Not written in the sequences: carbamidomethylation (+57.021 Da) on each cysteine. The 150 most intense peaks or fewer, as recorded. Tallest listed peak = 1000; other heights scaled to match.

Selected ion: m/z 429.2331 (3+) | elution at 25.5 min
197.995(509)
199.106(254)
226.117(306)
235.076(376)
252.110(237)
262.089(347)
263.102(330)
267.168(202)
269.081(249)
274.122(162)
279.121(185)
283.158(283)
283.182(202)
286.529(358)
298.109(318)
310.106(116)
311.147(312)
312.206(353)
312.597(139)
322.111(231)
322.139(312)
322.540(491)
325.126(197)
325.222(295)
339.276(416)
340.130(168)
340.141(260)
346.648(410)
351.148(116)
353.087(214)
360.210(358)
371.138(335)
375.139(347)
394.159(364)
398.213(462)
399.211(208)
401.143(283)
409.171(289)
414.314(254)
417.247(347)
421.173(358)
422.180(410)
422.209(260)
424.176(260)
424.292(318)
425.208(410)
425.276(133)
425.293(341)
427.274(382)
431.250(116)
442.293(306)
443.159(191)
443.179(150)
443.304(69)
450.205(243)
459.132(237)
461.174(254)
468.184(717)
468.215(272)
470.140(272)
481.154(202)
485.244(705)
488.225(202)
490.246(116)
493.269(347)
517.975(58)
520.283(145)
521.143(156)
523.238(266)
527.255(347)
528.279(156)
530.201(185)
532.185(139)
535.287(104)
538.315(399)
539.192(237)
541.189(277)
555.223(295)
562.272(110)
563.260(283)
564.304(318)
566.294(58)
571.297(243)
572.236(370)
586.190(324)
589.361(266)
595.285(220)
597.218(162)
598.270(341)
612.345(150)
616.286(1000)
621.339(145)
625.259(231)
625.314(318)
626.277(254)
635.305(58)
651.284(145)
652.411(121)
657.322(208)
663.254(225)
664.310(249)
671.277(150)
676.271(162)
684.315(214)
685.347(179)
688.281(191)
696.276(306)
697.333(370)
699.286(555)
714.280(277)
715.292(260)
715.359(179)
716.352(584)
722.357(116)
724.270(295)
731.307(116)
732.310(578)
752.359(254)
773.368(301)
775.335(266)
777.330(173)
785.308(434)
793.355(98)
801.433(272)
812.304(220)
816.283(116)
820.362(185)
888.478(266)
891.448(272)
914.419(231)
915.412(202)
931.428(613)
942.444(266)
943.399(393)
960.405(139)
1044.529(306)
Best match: KLLSLDMSHNK
Confidence: 0.90
Elemental formula: C55H96N16O17S
Calculated mass: 1284.6860 Da
Mass error: -6.6 ppm
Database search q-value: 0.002
Protein: Lumican (lum, A0A8C9YRR8)
Precursor neutral mass: 1284.677 Da
Assigned peaks:
398.213: y3
485.244: y4
616.286: y5
731.307: y6
931.428: y8
311.147: y8³⁺
888.478: b8
468.215: y4-NH3
598.270: y5-H2O
714.280: y6-NH3
424.292: b4-H2O
425.276: b4-NH3

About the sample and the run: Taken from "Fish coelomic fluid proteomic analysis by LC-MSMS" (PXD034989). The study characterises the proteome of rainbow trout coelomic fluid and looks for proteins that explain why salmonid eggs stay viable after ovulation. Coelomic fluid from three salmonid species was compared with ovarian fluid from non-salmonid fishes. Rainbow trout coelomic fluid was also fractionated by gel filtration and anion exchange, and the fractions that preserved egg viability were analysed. Cleaved with trypsin. MS instrument: timsTOF Pro.